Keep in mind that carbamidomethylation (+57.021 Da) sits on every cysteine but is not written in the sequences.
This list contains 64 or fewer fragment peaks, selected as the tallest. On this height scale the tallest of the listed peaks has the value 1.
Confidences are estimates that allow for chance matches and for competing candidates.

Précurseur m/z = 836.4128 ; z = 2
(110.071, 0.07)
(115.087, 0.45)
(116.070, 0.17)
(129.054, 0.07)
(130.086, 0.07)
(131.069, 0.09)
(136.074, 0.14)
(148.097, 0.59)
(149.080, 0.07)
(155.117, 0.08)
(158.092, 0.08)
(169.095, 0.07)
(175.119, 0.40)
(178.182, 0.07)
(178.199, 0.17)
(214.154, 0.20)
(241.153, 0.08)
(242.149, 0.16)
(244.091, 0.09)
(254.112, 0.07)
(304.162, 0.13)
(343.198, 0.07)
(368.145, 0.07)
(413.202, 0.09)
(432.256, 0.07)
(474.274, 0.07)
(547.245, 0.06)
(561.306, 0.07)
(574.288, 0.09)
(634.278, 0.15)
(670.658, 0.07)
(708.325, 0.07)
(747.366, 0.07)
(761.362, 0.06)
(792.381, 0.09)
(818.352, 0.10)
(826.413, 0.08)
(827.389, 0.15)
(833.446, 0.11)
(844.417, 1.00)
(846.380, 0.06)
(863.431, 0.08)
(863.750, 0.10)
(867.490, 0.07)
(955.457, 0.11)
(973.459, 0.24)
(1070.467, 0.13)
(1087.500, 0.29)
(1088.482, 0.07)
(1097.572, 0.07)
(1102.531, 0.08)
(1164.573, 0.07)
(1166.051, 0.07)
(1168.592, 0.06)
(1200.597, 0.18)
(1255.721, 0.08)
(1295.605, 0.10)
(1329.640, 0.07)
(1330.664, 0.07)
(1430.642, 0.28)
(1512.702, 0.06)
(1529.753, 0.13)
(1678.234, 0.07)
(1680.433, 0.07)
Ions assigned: {"115.087": "a1", "158.092": "y1-NH3", "175.119": "y1", "214.154": "a2", "242.149": "b2", "244.091": "internal NE", "304.162": "y2", "343.198": "b3", "547.245": "y4", "634.278": "y5", "747.366": "y6", "826.413": "y7-H2O", "827.389": "y7-NH3", "844.417": "y7", "955.457": "y8-H2O", "973.459": "y8", "1070.467": "y9-NH3", "1087.500": "y9", "1200.597": "y10", "1329.640": "y11", "1512.702": "y13-NH3", "1529.753": "y13"}
Top candidate: (me2)-NVTELNEPLSNEER
Confidence: 0.90
PTMs: dimethylation on the N-terminus | Molecular formula: C69H114N20O28 | Calculated monoisotopic mass: 1670.8111 Da | Backbone bonds with an ion: 12 of 13 | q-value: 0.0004 | Species: Mus musculus | Measured neutral mass: 1670.811 Da | Order not shown by the fragments: N11-E12

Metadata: The sample analysed here came from Mus musculus. Proteins were digested with trypsin. MS2 spectra: HCD, acquired on LTQ Orbitrap.